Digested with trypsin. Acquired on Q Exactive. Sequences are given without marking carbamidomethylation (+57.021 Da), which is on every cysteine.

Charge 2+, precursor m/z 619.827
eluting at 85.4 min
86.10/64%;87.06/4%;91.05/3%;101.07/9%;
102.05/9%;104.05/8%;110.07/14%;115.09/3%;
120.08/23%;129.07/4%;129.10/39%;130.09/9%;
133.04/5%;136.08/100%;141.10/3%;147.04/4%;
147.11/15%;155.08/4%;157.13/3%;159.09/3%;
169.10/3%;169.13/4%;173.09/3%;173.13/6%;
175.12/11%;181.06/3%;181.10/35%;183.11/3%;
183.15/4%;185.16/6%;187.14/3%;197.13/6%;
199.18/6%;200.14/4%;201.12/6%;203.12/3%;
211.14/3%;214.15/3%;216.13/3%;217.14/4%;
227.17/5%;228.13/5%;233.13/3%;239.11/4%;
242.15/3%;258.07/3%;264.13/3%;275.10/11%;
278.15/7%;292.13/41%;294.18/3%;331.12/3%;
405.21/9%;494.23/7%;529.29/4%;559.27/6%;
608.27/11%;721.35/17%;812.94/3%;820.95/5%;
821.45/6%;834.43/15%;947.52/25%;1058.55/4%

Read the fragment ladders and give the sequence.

The precursor at m/z 619.827 with charge 2+ has a neutral mass of 1237.639 Da.

y series (read from the C-terminus; start 19.018, water plus a proton):
y1 147.11: +128.09 = K
y2 278.15: +131.04 = M
y4 494.23: +216.08 = a gap that fits D + T, or E + S (order open)
y5 608.27: +114.04 = N
y6 721.35: +113.08 = L/I
y7 834.43: +113.08 = L/I
y8 947.52: +113.09 = L/I
The whole peptide (MH+) lies 291.13 above the last y ion, matching a gap that fits Q + Y (order open)

b series (read from the N-terminus; start 1.007, a proton):
b2 292.13: +291.12 = a gap that fits Q + Y (order open)
b3 405.21: +113.08 = L/I

These steps get as far as [291.12 Da]LLLN[216.08 Da]MK, leaving the gaps open. Read L as L or I.

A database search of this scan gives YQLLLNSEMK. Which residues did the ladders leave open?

The gap of 291.12 is YQ, calculated 291.122.
The gap of 216.08 is SE, calculated 216.075.
Whole peptide: calculated 1237.638 Da, measured 1237.639.

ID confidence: 99%
Assigned peaks: 147.11 (y1), 278.15 (y2), 494.23 (y4), 608.27 (y5), 721.35 (y6), 834.43 (y7), 947.52 (y8), 292.13 (b2), 405.21 (b3), 129.10 (y1-H2O), 130.09 (y1-NH3), 1058.55 (y9-NH3), 529.29 (y9-H2O^2), 275.10 (b2-NH3), 264.13 (a2), 199.18 (int LL-CO), 200.14 (int LN-CO), 214.15 (int QL-CO), 227.17 (int LL), 228.13 (int LN), 242.15 (int QL), 331.12 (int NSE), 86.10 (imm. L/I), 87.06 (imm. N), 101.07 (imm. Q), 102.05 (imm. E), 104.05 (imm. M), 136.08 (imm. Y)